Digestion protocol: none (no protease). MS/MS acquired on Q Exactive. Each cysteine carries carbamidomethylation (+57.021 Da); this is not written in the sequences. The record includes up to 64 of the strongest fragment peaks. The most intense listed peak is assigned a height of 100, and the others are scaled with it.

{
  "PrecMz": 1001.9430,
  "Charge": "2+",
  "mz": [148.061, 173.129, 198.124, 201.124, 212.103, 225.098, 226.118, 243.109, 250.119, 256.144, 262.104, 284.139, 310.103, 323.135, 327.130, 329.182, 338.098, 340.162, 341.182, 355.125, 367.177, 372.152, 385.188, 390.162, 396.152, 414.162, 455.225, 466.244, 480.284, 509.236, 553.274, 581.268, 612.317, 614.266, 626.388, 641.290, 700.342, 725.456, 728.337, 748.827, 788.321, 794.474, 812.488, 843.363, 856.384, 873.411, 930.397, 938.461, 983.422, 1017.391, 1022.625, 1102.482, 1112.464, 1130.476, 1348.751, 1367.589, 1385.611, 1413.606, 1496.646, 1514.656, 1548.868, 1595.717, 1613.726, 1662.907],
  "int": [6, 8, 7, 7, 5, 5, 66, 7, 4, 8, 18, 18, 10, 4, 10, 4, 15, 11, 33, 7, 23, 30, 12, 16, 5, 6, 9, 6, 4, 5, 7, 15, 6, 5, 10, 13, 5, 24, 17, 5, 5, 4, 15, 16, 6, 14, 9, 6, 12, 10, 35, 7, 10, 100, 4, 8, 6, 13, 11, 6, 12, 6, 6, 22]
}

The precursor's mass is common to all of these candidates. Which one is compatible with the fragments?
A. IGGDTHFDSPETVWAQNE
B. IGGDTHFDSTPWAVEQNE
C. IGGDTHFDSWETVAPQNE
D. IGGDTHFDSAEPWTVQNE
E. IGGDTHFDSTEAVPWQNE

Choice D, IGGDTHFDSAEPWTVQNE.

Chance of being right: 99%
Assigned peaks:
148.061  y1
262.104  y2
390.162  y3
873.411  y7
581.268  b6
728.337  b7
843.363  b8
930.397  b9
1130.476  b11
614.266  b12 2+
1413.606  b13
1514.656  b14
1613.726  b15
372.152  y3-H2O
856.384  y7-NH3
983.422  b10-H2O
1112.464  b11-H2O
1496.646  b14-H2O
748.827  b14-H2O 2+
1595.717  b15-H2O
553.274  a6
700.342  a7
1102.482  a11
1385.611  a13
329.182  int TVQ
367.177  int PWT-H2O
385.188  int PWT
612.317  int PWTVQ